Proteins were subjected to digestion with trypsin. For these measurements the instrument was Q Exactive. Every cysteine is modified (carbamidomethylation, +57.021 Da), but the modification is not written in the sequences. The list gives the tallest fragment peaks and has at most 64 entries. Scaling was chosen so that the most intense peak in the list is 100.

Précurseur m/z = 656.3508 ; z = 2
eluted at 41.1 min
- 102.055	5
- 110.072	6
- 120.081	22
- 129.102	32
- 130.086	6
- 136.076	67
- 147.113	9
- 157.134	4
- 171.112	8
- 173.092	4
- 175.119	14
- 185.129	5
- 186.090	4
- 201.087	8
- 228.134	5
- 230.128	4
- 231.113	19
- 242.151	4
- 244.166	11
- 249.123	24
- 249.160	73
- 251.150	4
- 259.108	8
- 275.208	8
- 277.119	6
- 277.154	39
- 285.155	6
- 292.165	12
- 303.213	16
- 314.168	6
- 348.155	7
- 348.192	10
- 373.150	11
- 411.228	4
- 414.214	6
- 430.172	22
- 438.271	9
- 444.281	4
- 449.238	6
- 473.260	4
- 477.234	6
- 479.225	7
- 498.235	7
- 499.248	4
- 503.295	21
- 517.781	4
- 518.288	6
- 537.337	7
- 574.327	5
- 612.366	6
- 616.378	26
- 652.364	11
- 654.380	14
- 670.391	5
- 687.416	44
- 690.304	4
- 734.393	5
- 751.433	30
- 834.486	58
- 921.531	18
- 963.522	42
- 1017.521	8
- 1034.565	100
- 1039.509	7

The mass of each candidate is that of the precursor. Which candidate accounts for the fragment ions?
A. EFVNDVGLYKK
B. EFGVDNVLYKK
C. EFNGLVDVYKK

C - EFNGLVDVYKK.

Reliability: 99%
Annotated peaks: 147.11 = y1 | 275.21 = y2 | 438.27 = y3 | 537.34 = y4 | 652.36 = y5 | 751.43 = y6 | 921.53 = y8 | 518.29 = y9^2+ | 277.12 = b2 | 129.10 = y1-H2O | 130.09 = y1-NH3 | 259.11 = b2-H2O | 373.15 = b3-H2O | 430.17 = b4-H2O | 102.06 = a1 | 249.12 = a2 | 285.16 = int(NGL) | 314.17 = int(VDV) | 120.08 = Imm-F | 136.08 = Imm-Y
Likely also present: YLAEFAIAEKR (2+, m/z 655.86): 175.12 = y1 | 277.15 = b2 | 303.21 = y2 | 348.19 = b3 | 477.23 = b4 | 503.30 = y4 | 616.38 = y5 | 687.42 = y6 | 834.49 = y7 | 963.52 = y8 | 1034.57 = y9